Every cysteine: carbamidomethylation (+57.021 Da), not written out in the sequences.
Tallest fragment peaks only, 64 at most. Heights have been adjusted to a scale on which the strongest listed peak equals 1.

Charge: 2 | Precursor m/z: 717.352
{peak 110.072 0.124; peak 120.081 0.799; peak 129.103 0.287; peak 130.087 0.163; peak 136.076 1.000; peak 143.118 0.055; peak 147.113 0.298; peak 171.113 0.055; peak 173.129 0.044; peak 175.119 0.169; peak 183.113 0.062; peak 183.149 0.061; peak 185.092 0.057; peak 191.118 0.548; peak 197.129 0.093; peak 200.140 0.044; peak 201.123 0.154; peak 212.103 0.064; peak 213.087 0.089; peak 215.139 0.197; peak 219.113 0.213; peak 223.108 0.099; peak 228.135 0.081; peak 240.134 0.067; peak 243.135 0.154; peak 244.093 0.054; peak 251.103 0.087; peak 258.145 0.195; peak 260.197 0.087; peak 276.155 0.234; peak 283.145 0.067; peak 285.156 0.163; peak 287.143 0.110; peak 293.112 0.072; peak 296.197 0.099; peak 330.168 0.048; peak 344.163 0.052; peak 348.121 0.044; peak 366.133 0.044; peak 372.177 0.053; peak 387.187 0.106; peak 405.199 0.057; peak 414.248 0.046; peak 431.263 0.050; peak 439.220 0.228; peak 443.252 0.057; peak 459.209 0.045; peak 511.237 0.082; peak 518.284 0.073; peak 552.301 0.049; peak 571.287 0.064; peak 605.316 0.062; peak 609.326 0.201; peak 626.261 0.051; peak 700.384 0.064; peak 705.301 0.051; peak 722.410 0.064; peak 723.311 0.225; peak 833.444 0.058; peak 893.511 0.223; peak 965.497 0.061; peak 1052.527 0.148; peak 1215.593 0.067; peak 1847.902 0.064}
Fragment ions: y1 +K 147.113 | y2 +E 276.155 | y3 +Y 439.220 | y4 +I 552.301 | y5 +G 609.326 | y6 +L 722.410 | y8 +DQ 965.497 | y9 +S 1052.527 | y10 +Y 1215.593 | b2 +AF 219.113 | y1-H2O 129.103 | y1-NH3 130.087 | y2-H2O 258.145 | y7-NH3 833.444 | a2 191.118 | internal-LG-CO 143.118 | internal-LG 171.113 | internal-YS-CO 223.108 | internal-DQ 244.093 | internal-YS 251.103 | internal-YE 293.112 | internal-YSD-H2O 348.121 | internal-YSD 366.133 | immonium F 120.081 | immonium Y 136.076
ID: AFYSDQLGIYEK (0.99)
Modified residues: none
Calculated mass: 1432.6874 Da
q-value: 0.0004
Residues whose order the peaks leave open: A1-F2, D5-Q6

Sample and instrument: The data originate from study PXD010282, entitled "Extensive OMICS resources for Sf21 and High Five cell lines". Species in the dataset: Spodoptera frugiperda and Trichoplusia ni. Experimental condition: strain: Sf21; material: cells; extract: tryptic peptides, high pH reversed-phase prefractionated; method: MaxQuant Andromeda peak list, HCD FTMS. The protease used was trypsin. Charge deconvolution was applied to those fragments whose charge was readable.